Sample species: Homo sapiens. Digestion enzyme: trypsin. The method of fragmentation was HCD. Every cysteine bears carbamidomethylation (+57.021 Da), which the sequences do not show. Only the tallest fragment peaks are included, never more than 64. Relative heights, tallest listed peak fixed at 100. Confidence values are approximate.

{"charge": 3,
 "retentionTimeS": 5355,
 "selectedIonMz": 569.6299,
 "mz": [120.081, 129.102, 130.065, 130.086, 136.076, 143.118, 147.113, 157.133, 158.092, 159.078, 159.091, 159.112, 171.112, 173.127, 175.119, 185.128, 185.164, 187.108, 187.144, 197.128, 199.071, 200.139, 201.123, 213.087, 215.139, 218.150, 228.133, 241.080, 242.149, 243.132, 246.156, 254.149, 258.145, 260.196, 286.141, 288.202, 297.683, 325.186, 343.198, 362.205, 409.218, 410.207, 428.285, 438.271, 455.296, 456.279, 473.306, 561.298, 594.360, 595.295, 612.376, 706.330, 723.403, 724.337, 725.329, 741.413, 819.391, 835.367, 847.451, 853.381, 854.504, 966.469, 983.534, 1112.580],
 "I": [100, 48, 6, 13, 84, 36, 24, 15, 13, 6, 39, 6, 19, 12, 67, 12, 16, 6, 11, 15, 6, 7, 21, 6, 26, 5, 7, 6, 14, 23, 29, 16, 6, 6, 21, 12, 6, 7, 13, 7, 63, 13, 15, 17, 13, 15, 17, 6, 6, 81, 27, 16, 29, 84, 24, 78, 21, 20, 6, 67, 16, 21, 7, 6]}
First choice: [+42.0106]-EKAIKELEEWYAR
Confidence: 0.75
Alternative assignments: EKAIK[+42.0106]ELEEWYAR (0.20)
These differ only in where the modification sits.
Measured neutral mass: 1705.868 Da
Fragment assignments, assuming the first:
y_1 175.119
y_2 246.156
y_3 409.218
y_4 595.295
y_5 724.337
y_6 853.381
y_7 966.469
b_5 612.376
b_6 741.413
b_7 854.504
b_8 983.534
b_9 1112.580
y_1-NH3 158.092
y_5-H2O 706.330
y_6-H2O 835.367
b_5-H2O 594.360
b_5-H2O^2 297.683
b_6-H2O 723.403
b_6-H2O^2 362.205
a_3 343.198
int(AI-CO) 157.133
int(AI) 185.128
int(KA) 200.139
int(EL-CO) 215.139
int(EL) 243.132
int(KE) 258.145
Y immonium 136.076
W immonium 159.091